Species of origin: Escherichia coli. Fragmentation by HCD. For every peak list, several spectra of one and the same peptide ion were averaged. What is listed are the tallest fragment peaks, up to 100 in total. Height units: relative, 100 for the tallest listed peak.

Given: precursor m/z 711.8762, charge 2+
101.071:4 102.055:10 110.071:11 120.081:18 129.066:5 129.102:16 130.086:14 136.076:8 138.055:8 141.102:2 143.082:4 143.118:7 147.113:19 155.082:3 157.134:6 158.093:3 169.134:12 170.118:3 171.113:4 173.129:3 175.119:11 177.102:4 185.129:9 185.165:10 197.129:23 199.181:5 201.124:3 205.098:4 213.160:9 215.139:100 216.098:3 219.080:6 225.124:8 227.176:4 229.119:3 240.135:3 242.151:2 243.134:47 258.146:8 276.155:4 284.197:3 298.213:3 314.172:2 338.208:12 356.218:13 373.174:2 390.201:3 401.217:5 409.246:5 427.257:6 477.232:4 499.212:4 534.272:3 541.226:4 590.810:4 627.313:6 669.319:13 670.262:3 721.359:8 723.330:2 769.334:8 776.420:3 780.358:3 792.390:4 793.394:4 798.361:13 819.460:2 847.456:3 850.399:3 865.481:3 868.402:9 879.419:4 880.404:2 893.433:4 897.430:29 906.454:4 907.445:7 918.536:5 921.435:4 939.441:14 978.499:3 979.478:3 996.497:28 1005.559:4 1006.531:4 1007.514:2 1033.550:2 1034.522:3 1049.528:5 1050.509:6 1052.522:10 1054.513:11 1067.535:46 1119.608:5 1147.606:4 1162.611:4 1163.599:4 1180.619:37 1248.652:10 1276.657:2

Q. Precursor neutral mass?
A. Take the m/z, subtract 1.00728, multiply what remains by 2, and you get 1421.738 Da.

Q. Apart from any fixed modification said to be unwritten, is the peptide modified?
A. Yes, the following: a sodium ion in place of a proton on E7.

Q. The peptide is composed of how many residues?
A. Residues: 13.

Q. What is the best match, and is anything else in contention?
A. EILAVVEAVSNEK, carrying a sodium ion in place of a proton (+21.982 Da) at an undetermined site (firm, 99%)

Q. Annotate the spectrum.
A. a1 at 102.06; y1-H2O at 129.10; y1-NH3 at 130.09; internal AV-CO at 143.12; y1 at 147.11; internal LA-CO at 157.13; internal AV at 171.11; internal LA at 185.13; internal IL-CO at 199.18; a2 at 215.14; b2-H2O at 225.12; internal IL at 227.18; b2 at 243.13; y2-H2O at 258.15; y2 at 276.16; internal LAV at 284.20; internal ILA at 298.21; b3-H2O at 338.21; b3 at 356.22; y3-NH3 at 373.17; y3 at 390.20; b4-H2O at 409.25; b4 at 427.26; y4 at 477.23; y10++ at 534.27; y11++ at 590.81; b7 at 776.42; y7-H2O at 780.36; y7 at 798.36; a8 at 819.46; b8 at 847.46; y8-H2O at 879.42; y8-NH3 at 880.40; y8 at 897.43; y9-NH3 at 979.48; y9 at 996.50; a10 at 1005.56; b10 at 1033.55; y10-H2O at 1049.53; y10-NH3 at 1050.51; y10 at 1067.54; a11 at 1119.61; b11 at 1147.61; y11-H2O at 1162.61; y11-NH3 at 1163.60; y11 at 1180.62

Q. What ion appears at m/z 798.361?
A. Assignment for m/z 798.361: y7, i.e. the last 7 residues (EAVSNEK), charge 1+.

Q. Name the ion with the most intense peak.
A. For m/z 215.139, the assignment is a2: the first 2 residues (EI), charge 1+, minus CO.

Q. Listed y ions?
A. y1, y2, y3, y4, y7, y8, y9, y10 and y11.